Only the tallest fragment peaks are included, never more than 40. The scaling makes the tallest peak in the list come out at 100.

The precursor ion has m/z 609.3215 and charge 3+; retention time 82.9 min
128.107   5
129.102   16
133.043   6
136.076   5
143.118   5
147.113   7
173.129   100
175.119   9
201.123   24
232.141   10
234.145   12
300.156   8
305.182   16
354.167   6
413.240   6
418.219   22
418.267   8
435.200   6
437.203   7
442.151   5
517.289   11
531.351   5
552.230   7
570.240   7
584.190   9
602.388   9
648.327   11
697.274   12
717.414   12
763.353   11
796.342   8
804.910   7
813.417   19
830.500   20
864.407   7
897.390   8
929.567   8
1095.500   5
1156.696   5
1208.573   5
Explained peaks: 147.113 = y1 +K; 234.145 = y2 +S; 305.182 = y3 +A; 418.267 = y4 +L; 531.351 = y5 +L; 602.388 = y6 +A; 717.414 = y7 +D; 830.500 = y8 +L; 929.567 = y9 +V; 1156.696 = y11 +NL; 813.417 = y15++; 201.123 = b2 +TV; 897.390 = b8; 129.102 = y1-H2O; 804.910 = y15-NH3++; 173.129 = a2; 300.156 = internal LDA; 413.240 = internal LDAL; 133.043 = imm. C(cam)
Assignment: TVC(cam)DGHNLVLDALLASK
P(correct): 0.99
Other possibilities: none
PTMs: carbamidomethylation on C3 | Chemical formula: C78H132N22O26S | Error: +1.3 ppm | Explained intensity: 63% | Bond coverage: 11 of 16 | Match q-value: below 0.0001 | Protein match: VWFA domain-containing protein (MXAN_7188, Q1CWC2) | Observed mass: 1824.943 Da | Order not shown by the fragments: T1-V2, C3-H6, N7-L8

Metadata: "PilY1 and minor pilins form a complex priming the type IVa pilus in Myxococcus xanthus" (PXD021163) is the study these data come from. Derived from Myxococcus xanthus DK 1622. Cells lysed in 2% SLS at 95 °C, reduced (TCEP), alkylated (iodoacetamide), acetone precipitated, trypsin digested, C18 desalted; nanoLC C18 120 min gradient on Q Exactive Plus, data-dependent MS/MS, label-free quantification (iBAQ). Recorded for this sample: strain: DK1622 derivative. The enzyme used for digestion was trypsin.